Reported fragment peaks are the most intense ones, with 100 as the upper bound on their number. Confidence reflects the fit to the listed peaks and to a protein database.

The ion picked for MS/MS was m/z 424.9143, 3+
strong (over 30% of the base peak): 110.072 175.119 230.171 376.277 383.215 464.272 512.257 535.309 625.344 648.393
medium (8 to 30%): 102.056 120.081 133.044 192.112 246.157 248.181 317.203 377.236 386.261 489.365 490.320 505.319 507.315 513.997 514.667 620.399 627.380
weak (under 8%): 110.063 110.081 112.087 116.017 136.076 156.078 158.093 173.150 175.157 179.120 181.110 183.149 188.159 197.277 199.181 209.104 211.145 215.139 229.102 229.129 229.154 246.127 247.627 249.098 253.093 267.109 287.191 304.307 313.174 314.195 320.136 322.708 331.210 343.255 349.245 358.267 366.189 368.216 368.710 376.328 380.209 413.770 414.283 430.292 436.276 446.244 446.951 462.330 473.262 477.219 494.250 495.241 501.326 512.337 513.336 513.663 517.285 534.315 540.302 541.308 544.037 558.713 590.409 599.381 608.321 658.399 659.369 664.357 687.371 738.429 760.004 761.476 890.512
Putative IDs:
1) [TMT6plex]-SFALLEHAR - 0.99
Mods: a TMT 6/10/11-plex tag on the N-terminus; Calculated mass: 1271.7189 Da; Error: +1.7 ppm; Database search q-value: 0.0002
Ions assigned:
mz,ion
175.119,y1 +R
246.157,y2 +A
383.215,y3 +H
192.112,y3^2
512.257,y4 +E
625.344,y5 +L
313.174,y5^2
738.429,y6 +L
317.203,b1 +[TMT6plex]-S
464.272,b2 +F
535.309,b3 +A
648.393,b4 +L
761.476,b5 +L
890.512,b6 +E
158.093,y1-17
229.129,y2-17
366.189,y3-17
494.250,y4-18
247.627,y4-18^2
608.321,y5-17
436.276,a2
507.315,a3
620.399,a4
181.110,internal HA-28
209.104,internal HA
249.098,internal EH-18
267.109,internal EH
102.056,immonium E
110.072,immonium H
112.087,immonium R-17
120.081,immonium F
230.171,tag ion

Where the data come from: Sample: Rattus norvegicus. Conditions of this sample: material: adenohypophysis; multiplexed conditions: negative control and GnRH (gonadorelin) treated. The proteins had been digested by trypsin. Spectra were acquired by HCD fragmentation; the instrument was Q Exactive HF.